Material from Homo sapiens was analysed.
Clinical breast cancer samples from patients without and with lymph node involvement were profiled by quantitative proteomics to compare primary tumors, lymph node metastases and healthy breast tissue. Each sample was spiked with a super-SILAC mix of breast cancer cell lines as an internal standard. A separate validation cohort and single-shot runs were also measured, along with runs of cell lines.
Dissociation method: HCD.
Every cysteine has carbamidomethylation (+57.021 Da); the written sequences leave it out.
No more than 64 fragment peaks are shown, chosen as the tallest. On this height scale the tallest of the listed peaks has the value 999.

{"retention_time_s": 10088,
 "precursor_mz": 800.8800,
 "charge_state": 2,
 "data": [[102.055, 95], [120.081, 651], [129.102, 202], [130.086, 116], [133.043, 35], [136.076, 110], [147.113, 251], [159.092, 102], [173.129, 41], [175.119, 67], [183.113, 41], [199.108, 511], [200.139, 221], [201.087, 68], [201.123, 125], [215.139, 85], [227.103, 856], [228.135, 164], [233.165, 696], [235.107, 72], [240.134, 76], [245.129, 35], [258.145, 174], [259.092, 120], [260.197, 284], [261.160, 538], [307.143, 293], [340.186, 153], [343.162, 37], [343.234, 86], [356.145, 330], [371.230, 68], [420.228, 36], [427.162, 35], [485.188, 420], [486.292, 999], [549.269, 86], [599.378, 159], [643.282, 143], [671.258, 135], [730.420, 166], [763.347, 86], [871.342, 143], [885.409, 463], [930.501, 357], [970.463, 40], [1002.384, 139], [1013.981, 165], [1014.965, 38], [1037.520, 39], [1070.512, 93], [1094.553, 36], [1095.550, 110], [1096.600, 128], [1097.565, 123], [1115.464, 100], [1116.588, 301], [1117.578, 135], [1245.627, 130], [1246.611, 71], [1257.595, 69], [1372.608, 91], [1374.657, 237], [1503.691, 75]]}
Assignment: PEEEWEAMLPELK
Posterior probability: 0.99
Other contenders: -
Modified residues: none
Formula: C72H109N15O24S
Calculated mass: 1599.7491 Da
Mass error: -2.3 ppm
Cleavages seen: 10 of 12
Neutral mass: 1599.745 Da
Order not shown by the fragments: E6-A7, P10-E11
What each peak is: 102.055 is E immonium, 129.102 is y1-H2O, 130.086 is y1-NH3, 147.113 is y1, 159.092 is W immonium, 199.108 is a2, 201.087 is internal EA, 227.103 is b2, 259.092 is internal EE, 260.197 is y2, 340.186 is internal LPE, 356.145 is b3, 371.230 is y3-H2O, 485.188 is b4, 486.292 is y4, 599.378 is y5, 671.258 is b5, 730.420 is y6, 871.342 is b7, 930.501 is y8, 1002.384 is b8, 1115.464 is b9, 1116.588 is y9, 1245.627 is y10, 1374.657 is y11, 1503.691 is y12